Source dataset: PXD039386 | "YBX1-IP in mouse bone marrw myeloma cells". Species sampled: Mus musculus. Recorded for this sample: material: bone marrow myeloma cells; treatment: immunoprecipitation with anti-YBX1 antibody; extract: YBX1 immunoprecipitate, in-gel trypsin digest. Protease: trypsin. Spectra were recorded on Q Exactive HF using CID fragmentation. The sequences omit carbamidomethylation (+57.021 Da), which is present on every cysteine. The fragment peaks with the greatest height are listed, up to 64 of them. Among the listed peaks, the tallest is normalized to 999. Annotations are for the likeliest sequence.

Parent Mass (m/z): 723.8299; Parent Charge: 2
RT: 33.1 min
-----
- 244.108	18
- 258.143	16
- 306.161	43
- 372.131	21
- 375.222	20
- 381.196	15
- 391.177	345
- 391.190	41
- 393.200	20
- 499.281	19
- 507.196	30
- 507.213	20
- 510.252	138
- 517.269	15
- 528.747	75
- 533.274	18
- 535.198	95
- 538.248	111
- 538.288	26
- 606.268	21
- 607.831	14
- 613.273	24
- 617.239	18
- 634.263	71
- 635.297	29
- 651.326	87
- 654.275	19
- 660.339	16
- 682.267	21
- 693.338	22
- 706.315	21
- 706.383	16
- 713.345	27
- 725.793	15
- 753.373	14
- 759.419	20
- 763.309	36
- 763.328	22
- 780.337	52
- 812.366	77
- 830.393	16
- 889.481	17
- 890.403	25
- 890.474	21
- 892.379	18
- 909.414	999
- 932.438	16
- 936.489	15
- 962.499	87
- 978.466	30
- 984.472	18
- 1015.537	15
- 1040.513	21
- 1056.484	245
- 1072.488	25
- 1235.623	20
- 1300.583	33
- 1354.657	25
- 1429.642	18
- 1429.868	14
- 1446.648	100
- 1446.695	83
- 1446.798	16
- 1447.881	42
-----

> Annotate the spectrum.
244.108: internal GW
258.143: y2-H2O+
375.222: y3+
391.177: b3+
510.252: a4+
528.747: y8++
535.198: internal PCNY
538.248: b4+
538.288: y4+
613.273: y9-NH3++
634.263: internal PCNYV
635.297: b5+
763.309: internal PCNYVE
812.366: y6+
892.379: y7-NH3+
909.414: y7+
1056.484: y8+
1446.648: p+

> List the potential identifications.
FGWFPCNYVEK - secure

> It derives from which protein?
Intersectin-2 (Itsn2, Q9Z0R6), residues 766 to 776; it is shared, with other genes numbering 1.

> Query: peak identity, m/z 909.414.
m/z 909.414 is due to y7+, that is, the last 7 residues (PCNYVEK), charge 1+.